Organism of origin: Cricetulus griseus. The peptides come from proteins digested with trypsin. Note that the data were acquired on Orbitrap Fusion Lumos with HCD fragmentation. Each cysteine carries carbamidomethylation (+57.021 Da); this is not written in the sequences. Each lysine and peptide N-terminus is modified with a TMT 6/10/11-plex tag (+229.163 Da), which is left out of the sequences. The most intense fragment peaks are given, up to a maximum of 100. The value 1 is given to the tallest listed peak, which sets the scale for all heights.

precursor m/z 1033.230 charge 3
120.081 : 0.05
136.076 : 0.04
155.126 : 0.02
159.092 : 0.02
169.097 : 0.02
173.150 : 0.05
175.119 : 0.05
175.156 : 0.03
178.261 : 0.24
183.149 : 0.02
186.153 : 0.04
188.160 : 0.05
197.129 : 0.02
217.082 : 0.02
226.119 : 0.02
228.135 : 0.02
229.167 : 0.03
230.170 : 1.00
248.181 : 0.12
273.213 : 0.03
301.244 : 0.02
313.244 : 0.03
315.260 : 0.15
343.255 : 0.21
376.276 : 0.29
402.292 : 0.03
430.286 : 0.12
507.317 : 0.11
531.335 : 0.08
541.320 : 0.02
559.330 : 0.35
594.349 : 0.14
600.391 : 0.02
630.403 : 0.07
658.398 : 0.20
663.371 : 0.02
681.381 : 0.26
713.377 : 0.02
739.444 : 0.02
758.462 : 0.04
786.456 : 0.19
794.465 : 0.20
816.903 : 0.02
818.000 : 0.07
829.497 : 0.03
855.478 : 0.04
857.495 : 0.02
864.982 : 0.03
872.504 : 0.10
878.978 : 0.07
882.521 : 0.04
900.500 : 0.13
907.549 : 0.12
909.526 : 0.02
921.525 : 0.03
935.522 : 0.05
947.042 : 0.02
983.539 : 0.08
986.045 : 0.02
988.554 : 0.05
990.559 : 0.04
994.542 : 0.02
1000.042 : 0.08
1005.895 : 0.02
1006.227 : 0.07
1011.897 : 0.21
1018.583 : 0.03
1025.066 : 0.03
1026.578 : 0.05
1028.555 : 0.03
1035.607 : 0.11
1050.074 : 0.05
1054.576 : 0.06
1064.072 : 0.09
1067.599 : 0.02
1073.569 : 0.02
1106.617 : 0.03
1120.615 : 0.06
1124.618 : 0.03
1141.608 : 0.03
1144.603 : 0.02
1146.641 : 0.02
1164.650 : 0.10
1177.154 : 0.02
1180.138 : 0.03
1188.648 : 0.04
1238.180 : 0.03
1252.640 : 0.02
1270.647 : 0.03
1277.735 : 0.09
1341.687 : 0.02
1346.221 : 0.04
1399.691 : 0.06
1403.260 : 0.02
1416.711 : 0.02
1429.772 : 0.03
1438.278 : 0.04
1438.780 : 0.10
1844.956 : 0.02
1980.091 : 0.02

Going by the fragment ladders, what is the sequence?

Precursor at m/z 1033.230 and 3+, hence neutral mass 3096.668 Da.

With water plus a proton (19.018) as the starting point, the y ladder from the C-terminus reads:
y1 376.276: +357.258 = K(+229.16)
y2 507.317: +131.041 = M
y3 594.349: +87.032 = S
y4 681.381: +87.032 = S
y5 794.465: +113.084 = L/I
y6 907.549: +113.084 = L/I
y7 1035.607: +128.058 = Q
y8 1164.650: +129.043 = E
y9 1277.735: +113.085 = L/I
Subtracting the last y ion from MH+: 1819.94 = an unread stretch

In the b series, reading runs from the N-terminus and begins at a proton (1.007):
b1 343.255: +342.248 = L/I with the terminal +229.16
b2 430.286: +87.031 = S
b3 559.330: +129.044 = E
b4 658.398: +99.068 = V
b5 786.456: +128.058 = Q
b6 900.500: +114.044 = N

Given the precursor mass, the b ion at 900.500 and the y ion at 1277.735 break bonds that are 920.45 apart: an unread stretch

The steps fix LSEVQN[920.45]LEQLLSSMK, where a mass stands for residues that they leave open. L = Leu or Ile.

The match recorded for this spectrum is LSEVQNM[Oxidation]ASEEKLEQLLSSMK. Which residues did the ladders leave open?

920.45: M[Oxidation]ASEEK[TMT6plex], 920.448 by calculation
Total: 3096.666 Da calculated, 3096.668 Da from the precursor.

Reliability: almost certain
Ions assigned:
230.17,whole tag
559.33,b3
376.28,y1
681.38,y4
1011.90,p-CH4SO 3+
343.26,b1
658.40,b4
794.47,y5
786.46,b5
315.26,a1
594.35,y3
900.50,b6
907.55,y6
430.29,b2
507.32,y2
1035.61,y7
1164.65,y8
872.50,a6
1277.74,y9
531.34,a3
983.54,b7-CH4SO
630.40,a4
818.00,y10 2+
1054.58,b8-CH4SO
1399.69,b11-CH4SO
990.56,y13 2+
882.52,y11 2+
758.46,a5
1018.58,y7-NH3
1270.65,b10-CH4SO
1141.61,b9-CH4SO
402.29,a2
947.04,y12 2+
541.32,b3-H2O
1146.64,y8-H2O
228.14,int VQ
663.37,y4-H2O
217.08,int SE
600.39,int EKL